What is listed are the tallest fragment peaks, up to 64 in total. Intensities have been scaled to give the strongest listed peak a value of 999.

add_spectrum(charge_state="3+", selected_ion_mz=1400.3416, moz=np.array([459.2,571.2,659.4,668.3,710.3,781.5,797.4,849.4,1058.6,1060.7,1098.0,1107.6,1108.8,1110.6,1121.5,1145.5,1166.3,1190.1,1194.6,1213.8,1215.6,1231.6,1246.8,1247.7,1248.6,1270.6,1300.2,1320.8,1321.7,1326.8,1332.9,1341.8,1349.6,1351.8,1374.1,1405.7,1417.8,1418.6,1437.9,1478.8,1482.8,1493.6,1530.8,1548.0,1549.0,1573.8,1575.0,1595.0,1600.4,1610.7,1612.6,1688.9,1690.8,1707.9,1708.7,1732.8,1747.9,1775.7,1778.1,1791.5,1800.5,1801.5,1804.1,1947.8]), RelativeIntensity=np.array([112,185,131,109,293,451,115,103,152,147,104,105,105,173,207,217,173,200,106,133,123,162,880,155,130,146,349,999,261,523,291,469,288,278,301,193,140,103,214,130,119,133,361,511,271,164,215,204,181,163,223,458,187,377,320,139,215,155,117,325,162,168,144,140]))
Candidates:
1. NPFNKPNIETGENHN(deam)GQSISNENDVKPISIEAPQFYR | 15%
2. N(deam)PFNKPNIETGENHNGQSISNENDVKPISIEAPQFYR | 10%
3. NPFN(deam)KPNIETGENHNGQSISNENDVKPISIEAPQFYR | 10%
4. NPFNKPN(deam)IETGENHNGQSISNENDVKPISIEAPQFYR | 5%
Precursor neutral mass: 4198.003 Da
Matched peaks for the leading candidate:
710.3  y5
781.5  y6
1110.6  y9 or y19^2+
1246.8  y22^2+
1320.8  y11
1321.7  y11 iso1
1326.8  b24^2+
1341.8  b12
1437.9  b13-H2O
1548.0  y13
1549.0  y13 iso1
1690.8  b15-NH3
1707.9  b15
1708.7  b15 iso1
1747.9  b16-NH3

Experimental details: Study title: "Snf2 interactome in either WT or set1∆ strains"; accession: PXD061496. The sample derives from Saccharomyces cerevisiae. The enzyme used for digestion was trypsin. MS instrument: Orbitrap Fusion. MS2 resolution: low (0.5 m/z tolerance).